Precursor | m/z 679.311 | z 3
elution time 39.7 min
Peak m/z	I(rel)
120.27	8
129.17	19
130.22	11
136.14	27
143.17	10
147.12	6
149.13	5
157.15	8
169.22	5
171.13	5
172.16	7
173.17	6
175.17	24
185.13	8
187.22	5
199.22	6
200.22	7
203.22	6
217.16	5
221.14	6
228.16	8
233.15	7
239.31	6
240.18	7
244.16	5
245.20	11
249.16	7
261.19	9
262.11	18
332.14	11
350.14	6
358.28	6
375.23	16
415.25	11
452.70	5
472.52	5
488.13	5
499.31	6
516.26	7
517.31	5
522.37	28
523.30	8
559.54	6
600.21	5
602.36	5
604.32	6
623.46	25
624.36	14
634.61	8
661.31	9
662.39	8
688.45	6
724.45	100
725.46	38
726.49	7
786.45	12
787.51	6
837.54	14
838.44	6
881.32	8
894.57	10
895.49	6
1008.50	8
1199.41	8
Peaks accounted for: 175.17: y1 +R, 262.11: y2 +S, 375.23: y3 +I, 522.37: y4 +F, 623.46: y5 +T, 724.45: y6 +T, 837.54: y7 +I, 894.57: y8 +G, 1008.50: y9 +N, 415.25: b3 +YNH, 516.26: b4 +T, 881.32: b7 +YSD, 1199.41: b10 +M(+15.99)NG, 600.21: b10^2+, 157.15: y1-H2O, 244.16: y2-H2O, 245.20: y2-NH3, 358.28: y3-NH3, 261.19: b2-NH3, 499.31: b4-NH3, 661.31: b5-H2O, 120.27: Imm-F, 136.14: Imm-Y, 523.30: y4 13C, 725.46: y6 13C, 838.44: y7 13C, 895.49: y8 13C
Hits:
1. YNHTYSDM(+15.99)NGITTFISR [99%]
Theoretical neutral mass: 2034.9105 Da | Explained intensity: 62% | Measured neutral mass: 2034.911 Da | Order not fixed by the main ion series: Y1-H3, Y5-D7

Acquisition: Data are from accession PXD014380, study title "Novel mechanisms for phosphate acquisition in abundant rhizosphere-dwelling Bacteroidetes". Taxon: Flavobacterium sp. 316. Sample conditions: strain: DSM2064 (UW101); treatment: phosphate replete; dose: 1.4 mM KH2PO4; medium: Minimal A medium with glucose. Proteins were subjected to digestion with trypsin. The instrument in this experiment was Orbitrap Fusion ETD. The fragment scans are low resolution (about ±0.5 m/z).